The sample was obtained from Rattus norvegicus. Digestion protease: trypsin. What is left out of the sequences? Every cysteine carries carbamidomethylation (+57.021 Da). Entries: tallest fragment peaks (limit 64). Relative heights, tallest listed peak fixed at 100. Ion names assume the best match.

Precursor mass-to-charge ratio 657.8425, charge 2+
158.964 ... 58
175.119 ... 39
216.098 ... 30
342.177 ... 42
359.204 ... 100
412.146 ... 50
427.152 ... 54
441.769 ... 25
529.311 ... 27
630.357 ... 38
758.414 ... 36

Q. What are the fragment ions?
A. 175.119 y1 | 359.204 y3 | 529.311 y5 | 630.357 y6 | 758.414 y7 | 216.098 b2 | 342.177 y3-NH3

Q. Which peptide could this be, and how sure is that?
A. NTNNLQTGIPSR, probability 99%

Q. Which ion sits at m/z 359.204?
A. The signal at m/z 359.204 corresponds to y3, namely the last 3 residues (PSR), charge 1+.

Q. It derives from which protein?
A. Ig-like domain-containing protein (A0ABK0LJ33), residues 53 to 64; it is shared, with other genes numbering 5.

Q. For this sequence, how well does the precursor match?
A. Since the calculated m/z is 657.8417, the error works out to +1.3 ppm.

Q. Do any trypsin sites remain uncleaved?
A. Missed cleavages: none.